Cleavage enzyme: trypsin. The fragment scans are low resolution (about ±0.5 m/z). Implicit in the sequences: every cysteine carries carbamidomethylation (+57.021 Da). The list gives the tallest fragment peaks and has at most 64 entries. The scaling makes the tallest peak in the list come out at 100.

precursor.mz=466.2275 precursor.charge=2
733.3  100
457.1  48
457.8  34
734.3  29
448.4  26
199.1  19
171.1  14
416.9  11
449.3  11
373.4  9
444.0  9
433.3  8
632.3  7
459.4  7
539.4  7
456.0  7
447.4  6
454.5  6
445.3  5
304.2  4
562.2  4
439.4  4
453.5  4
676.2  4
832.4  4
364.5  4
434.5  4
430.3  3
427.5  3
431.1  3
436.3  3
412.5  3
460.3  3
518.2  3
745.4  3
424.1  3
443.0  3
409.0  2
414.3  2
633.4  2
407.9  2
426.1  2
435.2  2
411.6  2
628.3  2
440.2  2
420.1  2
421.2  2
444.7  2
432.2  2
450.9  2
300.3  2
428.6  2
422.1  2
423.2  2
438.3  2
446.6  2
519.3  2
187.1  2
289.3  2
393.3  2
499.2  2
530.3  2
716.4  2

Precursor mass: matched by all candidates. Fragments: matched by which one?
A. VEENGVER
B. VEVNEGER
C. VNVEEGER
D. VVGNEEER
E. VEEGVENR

Candidate D. Matched b and y ions by option: 5 for A, 4 for B, 4 for C, 10 for D and 3 for E.

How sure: 0.99
Fragment matches:
  171.1 a2
  199.1 b2
  304.2 y2
  416.9 y7^2
  433.3 y3
  457.1 prec-18^2
  562.2 y4
  676.2 y5
  733.3 y6
  734.3 y6 iso1
  832.4 y7